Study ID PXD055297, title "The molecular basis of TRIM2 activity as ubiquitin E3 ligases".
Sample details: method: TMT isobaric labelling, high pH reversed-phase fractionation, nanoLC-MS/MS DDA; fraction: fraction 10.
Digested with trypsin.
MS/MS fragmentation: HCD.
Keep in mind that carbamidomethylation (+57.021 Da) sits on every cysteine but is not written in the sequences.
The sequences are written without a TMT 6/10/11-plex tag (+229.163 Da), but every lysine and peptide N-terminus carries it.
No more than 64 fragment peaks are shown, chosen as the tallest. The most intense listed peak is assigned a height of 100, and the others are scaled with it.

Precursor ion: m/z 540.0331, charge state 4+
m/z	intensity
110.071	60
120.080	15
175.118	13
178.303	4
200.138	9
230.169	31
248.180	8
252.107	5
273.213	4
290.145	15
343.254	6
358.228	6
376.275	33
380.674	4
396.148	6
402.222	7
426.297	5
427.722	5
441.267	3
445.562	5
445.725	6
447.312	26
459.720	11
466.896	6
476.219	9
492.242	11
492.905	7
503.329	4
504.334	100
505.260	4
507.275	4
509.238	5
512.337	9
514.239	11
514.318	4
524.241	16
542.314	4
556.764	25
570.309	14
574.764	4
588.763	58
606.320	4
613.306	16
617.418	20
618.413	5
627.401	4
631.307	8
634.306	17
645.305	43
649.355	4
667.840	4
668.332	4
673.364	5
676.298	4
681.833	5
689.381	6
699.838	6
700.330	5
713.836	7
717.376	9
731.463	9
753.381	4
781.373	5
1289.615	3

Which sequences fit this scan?
AGM[Oxidation]EFHEELHNLGAK
Confidence: 0.99
Other possibilities: n/a

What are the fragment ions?
110.071 = imm. H | 120.080 = imm. F | 230.169 = tag ion | 252.107 = int. HN | 273.213 = a_1 | 358.228 = b_2 | 376.275 = y_1 | 396.148 = int. HEE | 441.267 = b_3-CH4SO | 447.312 = y_2 | 459.720 = b_6 2+ | 504.334 = y_3 | 505.260 = b_3 | 509.238 = int. HEEL | 514.239 = b_11 3+ | 524.241 = b_7 2+ | 570.309 = b_4-CH4SO | 588.763 = b_8 2+ | 617.418 = y_4 | 634.306 = b_4 | 645.305 = b_9 2+ | 713.836 = b_10 2+ | 717.376 = b_5-CH4SO | 731.463 = y_5 | 753.381 = a_5 | 781.373 = b_5

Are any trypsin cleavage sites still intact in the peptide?
Zero.